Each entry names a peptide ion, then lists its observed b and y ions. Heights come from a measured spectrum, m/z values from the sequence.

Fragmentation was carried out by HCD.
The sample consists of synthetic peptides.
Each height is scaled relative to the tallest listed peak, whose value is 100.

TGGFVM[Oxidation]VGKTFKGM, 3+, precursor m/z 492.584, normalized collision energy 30
	159.076 [85%] (b2)
	216.098 [23%] (b3)
	335.175 [13%] (y3)
	363.166 [5%] (b4)
	384.707 [5%] (y7^2+)
	434.241 [10%] (y8^2+)
	462.235 [7%] (b5)
	497.755 [11%] (b10^2+)
	507.759 [40%] (y9^2+)
	557.293 [78%] (y10^2+)
	583.291 [18%] (y5)
	630.828 [28%] (y11^2+)
	659.338 [77%] (y12^2+)
	687.849 [100%] (y13^2+)
	711.386 [7%] (y6)
	768.407 [51%] (y7)
	867.476 [34%] (y8)
	1014.511 [23%] (y9)
	1113.579 [4%] (y10)

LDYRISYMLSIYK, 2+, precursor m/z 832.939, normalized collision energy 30
	147.113 [14%] (y1)
	310.176 [34%] (y2)
	423.260 [3%] (y3)
	510.292 [7%] (y4)
	521.755 [3%] (b8^2+)
	621.813 [3%] (b10^2+)
	623.376 [1%] (y5)
	718.884 [100%] (y11^2+)
	911.462 [3%] (b7)
	1042.503 [8%] (b8)
	1155.587 [7%] (b9)
	1242.619 [18%] (b10)
	1355.703 [20%] (b11)
	1518.766 [3%] (b12)

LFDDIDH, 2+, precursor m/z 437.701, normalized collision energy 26
	156.077 [100%] (y1)
	261.160 [19%] (b2)
	271.104 [74%] (y2)
	376.187 [28%] (b3)
	381.159 [6%] (y6^2+)
	384.188 [13%] (y3)
	491.214 [46%] (b4)
	499.215 [11%] (y4)
	604.298 [58%] (b5)
	614.242 [100%] (y5)
	719.325 [48%] (b6)
	761.310 [53%] (y6)